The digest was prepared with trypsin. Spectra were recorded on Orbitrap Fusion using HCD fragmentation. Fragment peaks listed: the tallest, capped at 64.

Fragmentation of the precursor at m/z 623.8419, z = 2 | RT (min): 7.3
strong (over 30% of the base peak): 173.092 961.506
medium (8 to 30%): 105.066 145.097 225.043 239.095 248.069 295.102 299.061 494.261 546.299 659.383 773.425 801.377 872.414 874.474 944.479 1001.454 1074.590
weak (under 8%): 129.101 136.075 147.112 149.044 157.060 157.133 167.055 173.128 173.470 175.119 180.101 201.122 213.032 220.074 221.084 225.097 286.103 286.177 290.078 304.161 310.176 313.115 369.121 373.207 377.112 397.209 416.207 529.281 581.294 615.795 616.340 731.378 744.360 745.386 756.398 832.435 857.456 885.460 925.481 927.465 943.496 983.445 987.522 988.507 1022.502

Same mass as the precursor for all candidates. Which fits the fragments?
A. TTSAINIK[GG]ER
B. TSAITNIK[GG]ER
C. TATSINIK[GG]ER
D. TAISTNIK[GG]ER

Answer: D

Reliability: 99%
Peak identities: 961.506 y_7, 173.092 b_2, 874.474 y_6, 1074.590 y_8, 145.097 a_2, 773.425 y_5, 546.299 y_3, 659.383 y_4, 944.479 y_7-17, 175.119 y_1, 286.177 b_3, 943.496 y_7-18, 201.122 int IS, 304.161 y_2, 373.207 b_4, 173.128 int IS-28, 756.398 y_5-17